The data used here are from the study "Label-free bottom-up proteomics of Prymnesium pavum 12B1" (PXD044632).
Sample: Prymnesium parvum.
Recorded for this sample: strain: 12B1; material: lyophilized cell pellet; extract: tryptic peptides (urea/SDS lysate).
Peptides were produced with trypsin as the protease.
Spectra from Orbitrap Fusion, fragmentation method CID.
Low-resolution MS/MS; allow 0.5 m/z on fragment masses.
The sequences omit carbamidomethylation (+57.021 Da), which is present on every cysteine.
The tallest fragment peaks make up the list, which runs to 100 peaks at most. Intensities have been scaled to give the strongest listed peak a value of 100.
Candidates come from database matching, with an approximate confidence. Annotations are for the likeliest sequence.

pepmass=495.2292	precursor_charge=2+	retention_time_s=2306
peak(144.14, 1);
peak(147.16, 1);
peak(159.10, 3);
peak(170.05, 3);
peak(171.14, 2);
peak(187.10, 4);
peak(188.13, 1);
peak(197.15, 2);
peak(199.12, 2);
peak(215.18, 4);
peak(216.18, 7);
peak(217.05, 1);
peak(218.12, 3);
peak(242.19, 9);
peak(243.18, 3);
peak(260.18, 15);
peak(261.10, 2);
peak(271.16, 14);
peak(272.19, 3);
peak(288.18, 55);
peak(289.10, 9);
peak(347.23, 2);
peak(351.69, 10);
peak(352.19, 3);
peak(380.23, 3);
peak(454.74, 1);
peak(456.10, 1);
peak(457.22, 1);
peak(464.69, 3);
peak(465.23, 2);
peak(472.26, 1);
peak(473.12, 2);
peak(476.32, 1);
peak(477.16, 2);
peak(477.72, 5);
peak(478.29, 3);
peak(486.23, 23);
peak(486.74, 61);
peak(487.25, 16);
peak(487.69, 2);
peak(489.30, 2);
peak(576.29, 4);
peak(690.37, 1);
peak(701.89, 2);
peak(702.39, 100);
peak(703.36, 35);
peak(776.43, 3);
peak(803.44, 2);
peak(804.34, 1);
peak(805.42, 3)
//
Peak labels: 218.12 [y2], 702.39 [y6], 351.69 [y6 2+], 288.18 [b2], 271.16 [b2-NH3], 260.18 [a2], 486.23 [parent-H2O 2+], 703.36 [y6 iso1]
Plausible peptides:
* WTPEEEAK, 0.99
Bonds covered: 2 of 7; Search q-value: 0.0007; Protein match: Uncharacterized protein (AB1Y20_000739, A0AB34K8W1); Protein's organism: Prymnesium parvum; Observed mass: 988.444 Da; Residues whose order the peaks leave open: W1-T2, P3-E6, A7-K8